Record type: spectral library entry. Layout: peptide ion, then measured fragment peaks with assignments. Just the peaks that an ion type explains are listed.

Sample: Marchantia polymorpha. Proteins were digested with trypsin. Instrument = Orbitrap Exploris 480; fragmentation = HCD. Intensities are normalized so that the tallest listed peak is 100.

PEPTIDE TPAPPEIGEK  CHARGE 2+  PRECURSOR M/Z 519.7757
129.102 6 y1-H2O
130.086 5 y1-NH3
141.102 24 int(PA-CO)
147.113 7 y1
169.097 23 int(PA)
171.113 29 a2
181.097 4 b2-H2O
195.113 2 int(PP)
199.107 36 b2
227.102 3 int(PE)
252.134 11 b3-H2O
270.144 17 b3
324.154 6 int(PPE)
333.175 6 y3
336.682 4 y6++
385.208 70 y7++
395.192 2 int(APPE)
437.239 5 int(PPEI)
446.260 9 y4
469.251 7 y9++
526.250 2 int(PEIGE)
575.302 3 y5
623.301 7 int(PPEIGE)
672.355 42 y6
751.398 7 y7-H2O
769.408 100 y7
840.445 29 y8
937.499 4 y9
Conf.: 99%